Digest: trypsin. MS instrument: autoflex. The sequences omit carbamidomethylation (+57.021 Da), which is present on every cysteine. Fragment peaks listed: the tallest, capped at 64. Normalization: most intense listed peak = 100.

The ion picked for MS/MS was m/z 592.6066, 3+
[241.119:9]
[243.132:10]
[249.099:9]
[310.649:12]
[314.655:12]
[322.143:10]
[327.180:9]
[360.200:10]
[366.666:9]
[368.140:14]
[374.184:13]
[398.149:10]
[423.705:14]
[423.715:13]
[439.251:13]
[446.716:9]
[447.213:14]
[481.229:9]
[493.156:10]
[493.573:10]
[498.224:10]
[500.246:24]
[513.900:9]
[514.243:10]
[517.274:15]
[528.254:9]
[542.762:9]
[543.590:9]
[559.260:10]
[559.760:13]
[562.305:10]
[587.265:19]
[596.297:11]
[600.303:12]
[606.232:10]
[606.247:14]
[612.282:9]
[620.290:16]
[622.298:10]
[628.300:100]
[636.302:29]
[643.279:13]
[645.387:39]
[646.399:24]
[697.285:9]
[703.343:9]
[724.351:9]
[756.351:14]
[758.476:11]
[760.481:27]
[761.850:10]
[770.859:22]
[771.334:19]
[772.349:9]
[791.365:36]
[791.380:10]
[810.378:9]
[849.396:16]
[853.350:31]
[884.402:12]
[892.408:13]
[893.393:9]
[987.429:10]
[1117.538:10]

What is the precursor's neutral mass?
Result 1774.798 Da; calc: (m/z − 1.00728) × 3.

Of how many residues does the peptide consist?
It contains 14 residues.

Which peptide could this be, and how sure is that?
LRDDQYTLEHMHAF - near certain

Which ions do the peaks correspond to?
b5	628.300
b6	791.365
b10^2	636.302
b4	500.246
y6	771.334
b7	892.408
b9-NH3^2 13C	559.760
y3	374.184
a5	600.303
y7	884.402
b5^2	314.655
b12-NH3^2	761.850
b9-NH3	1117.538
b9-NH3^2	559.260
internal-EHM	398.149
b7^2	446.716

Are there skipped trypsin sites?
Missed after R2; count 1.

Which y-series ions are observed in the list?
y3, y6 and y7.